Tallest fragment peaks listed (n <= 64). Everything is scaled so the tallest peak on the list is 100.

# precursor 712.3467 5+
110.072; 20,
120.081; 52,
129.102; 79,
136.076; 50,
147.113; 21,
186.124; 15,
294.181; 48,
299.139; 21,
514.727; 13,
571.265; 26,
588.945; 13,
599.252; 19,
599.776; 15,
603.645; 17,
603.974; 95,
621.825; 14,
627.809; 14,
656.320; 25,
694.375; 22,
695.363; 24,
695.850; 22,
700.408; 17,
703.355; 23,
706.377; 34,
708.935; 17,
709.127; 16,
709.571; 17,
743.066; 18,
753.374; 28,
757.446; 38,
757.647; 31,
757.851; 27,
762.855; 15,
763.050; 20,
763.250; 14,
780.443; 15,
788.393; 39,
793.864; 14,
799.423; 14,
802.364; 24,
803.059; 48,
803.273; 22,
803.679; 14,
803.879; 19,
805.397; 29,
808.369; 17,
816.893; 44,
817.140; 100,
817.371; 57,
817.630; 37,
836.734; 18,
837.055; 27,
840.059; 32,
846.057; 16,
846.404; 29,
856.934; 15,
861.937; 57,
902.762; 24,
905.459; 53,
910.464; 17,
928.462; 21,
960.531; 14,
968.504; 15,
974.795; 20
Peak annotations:
- y1 +K, 147.11
- y2 +F, 294.18
- y6, 753.37
- b11(2+), 621.83
- b12(2+) +F, 695.36
- b14(2+) +AD, 788.39
- b21(3+), 808.37
- b22(3+) +L, 846.06
- b24(3+) +LG, 902.76
- y1-H2O, 129.10
- b8-NH3, 910.46
- parent-NH3(5+), 708.94
- imm. H, 110.07
- imm. F, 120.08
- imm. Y, 136.08
Leading candidate: LRDESGRIVSEFADYEEDHSSLLGVDTKDFK
Confidence: fairly high
Mods: none
Elemental formula: C154H237N41O56
Monoisotopic mass: 3556.6958 Da
Mass error: +0.4 ppm
Share of listed intensity explained: 26%
Source protein: DUF3313 domain-containing protein (Amuc_2147, B2UPS7)
Location: 184-214
Protein's organism: Akkermansia muciniphila

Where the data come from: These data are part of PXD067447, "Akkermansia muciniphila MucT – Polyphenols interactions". The analysed material came from Akkermansia muciniphila ATCC BAA-835. Sample details: strain: MucT (ATCC BAA-835); material: cells; medium: basal medium; treatment: vehicle control; time: 12 h. Protein digestion was performed with trypsin. Instrument = Orbitrap Exploris 480; fragmentation = HCD.